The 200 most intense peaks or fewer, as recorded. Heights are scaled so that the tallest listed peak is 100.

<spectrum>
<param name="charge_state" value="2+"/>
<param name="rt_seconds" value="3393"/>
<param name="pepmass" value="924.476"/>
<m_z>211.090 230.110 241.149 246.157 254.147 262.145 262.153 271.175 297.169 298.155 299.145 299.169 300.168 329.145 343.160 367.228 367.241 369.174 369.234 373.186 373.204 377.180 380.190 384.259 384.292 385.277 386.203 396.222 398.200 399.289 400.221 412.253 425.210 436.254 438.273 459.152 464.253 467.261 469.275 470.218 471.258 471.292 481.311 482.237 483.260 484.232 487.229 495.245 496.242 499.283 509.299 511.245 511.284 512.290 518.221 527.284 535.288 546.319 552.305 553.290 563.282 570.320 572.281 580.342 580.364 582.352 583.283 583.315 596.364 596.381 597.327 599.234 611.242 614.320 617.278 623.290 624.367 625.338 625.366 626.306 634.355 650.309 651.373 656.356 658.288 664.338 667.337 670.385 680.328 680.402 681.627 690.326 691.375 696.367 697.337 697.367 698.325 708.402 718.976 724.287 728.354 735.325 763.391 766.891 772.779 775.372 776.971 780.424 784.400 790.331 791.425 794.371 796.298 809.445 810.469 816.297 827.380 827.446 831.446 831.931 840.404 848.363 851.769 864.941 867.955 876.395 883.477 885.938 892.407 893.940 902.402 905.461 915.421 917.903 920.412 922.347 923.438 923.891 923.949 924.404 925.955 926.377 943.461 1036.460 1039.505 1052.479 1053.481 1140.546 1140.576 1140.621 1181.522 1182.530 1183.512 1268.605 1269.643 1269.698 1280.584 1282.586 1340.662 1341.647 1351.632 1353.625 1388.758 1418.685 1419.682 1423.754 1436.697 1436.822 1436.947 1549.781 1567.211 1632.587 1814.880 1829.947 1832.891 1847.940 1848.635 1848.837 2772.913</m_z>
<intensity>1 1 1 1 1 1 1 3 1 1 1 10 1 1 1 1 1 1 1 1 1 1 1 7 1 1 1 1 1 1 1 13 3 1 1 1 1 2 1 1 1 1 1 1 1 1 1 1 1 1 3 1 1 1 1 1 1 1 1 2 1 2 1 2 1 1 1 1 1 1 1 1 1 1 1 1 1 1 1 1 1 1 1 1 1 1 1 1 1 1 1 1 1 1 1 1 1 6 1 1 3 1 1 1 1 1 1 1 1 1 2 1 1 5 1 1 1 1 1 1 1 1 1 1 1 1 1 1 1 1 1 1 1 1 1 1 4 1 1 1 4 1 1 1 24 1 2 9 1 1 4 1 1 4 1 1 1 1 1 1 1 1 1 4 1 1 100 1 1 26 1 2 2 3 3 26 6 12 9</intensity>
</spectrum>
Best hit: GGAILPAQTPDVTTTYSR (probable)
Formula: C80H130N22O28
Theoretical neutral mass: 1846.9425 Da
Bonds covered: 10 of 17
Protein match: alpha-glucosidase (LOC113068422, A0A6P6MKX0)
Protein positions: 772-789
Precursor neutral mass: 1846.937 Da
Fragment annotation: 262.153 y2, 425.210 y3, 728.354 y6, 1039.505 y9, 1140.546 y10, 1268.605 y11, 1436.697 y13, 1549.781 y14, 831.931 y15^2, 299.169 b4, 412.253 b5, 509.299 b6, 580.342 b7, 708.402 b8, 809.445 b9, 511.245 y9-18^2, 1418.685 y13-18, 691.375 b8-17, 271.175 a4, 384.259 a5, 481.311 a6, 680.402 a8, 1847.940 precursor, 398.200 int. PAQT, 1419.682 y13-18+i

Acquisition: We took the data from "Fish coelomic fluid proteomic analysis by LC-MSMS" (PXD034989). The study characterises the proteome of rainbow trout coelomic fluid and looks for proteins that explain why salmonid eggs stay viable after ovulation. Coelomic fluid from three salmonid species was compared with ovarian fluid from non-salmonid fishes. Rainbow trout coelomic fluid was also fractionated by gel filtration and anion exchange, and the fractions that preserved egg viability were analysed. The peptides come from proteins digested with trypsin. Instrument = timsTOF Pro.